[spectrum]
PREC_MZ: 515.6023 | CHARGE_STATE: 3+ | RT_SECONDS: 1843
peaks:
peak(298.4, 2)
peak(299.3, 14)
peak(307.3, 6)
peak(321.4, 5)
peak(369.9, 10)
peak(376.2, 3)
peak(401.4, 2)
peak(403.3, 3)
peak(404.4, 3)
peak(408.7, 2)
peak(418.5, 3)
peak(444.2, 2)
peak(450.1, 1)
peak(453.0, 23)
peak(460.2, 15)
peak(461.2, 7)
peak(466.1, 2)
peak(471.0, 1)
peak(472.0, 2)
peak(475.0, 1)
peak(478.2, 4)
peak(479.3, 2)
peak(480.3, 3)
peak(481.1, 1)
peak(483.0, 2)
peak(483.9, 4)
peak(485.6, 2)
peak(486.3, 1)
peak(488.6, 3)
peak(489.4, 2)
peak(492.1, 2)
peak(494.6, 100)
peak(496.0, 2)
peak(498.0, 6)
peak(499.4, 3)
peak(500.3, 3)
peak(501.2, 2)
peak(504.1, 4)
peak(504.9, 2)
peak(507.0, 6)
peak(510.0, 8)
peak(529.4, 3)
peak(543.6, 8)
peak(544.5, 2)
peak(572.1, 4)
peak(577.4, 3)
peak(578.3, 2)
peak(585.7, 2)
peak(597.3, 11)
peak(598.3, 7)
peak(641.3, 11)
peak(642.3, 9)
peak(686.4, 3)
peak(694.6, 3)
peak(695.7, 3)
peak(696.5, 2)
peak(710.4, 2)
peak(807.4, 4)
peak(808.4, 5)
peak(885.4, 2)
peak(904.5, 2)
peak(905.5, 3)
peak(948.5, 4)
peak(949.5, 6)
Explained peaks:
- 403.3: y3
- 460.2: y4
- 597.3: y5
- 299.3: y5(2+)
- 710.4: y6
- 807.4: y7
- 904.5: y8
- 453.0: y8(2+)
- 478.2: b2
- 641.3: b3
- 369.9: b4(2+)
- 948.5: b6
- 543.6: b7(2+)
Possible peptides:
#1 [TMT6plex]-M[Oxidation]TYPPLHGPMR	very high, 99%
Modified residues: a TMT 6/10/11-plex tag on the N-terminus and oxidation on M1
Calculated monoisotopic mass: 1543.7842 Da
Matched intensity: 30%
Backbone bonds with an ion: 7 of 10
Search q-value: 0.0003
From protein: Protein PRRC2C (PRRC2C, Q9Y520)
Protein positions: 256-266
Species: Homo sapiens
Neutral mass: 1543.785 Da
Stretches of unproven order: M1-T2, P9-R11

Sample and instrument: Sample from Homo sapiens. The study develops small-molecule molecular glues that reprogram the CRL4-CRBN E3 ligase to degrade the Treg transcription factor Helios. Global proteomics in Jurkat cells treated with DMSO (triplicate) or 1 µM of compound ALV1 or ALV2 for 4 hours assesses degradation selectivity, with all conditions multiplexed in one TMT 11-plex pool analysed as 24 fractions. Sample conditions: run type: fraction series; strain: Jurkat; material: cells; health: T-cell acute lymphoblastic leukemia cell line; time: 4 hours; tmt channels: vehicle (DMSO) x3, ALV1 1 µM, ALV2 1 µM; fraction: 3. Proteins were subjected to digestion with trypsin. MS instrument: Orbitrap Fusion Lumos | fragmentation: CID. Expect fragment mass errors of up to 0.5 m/z.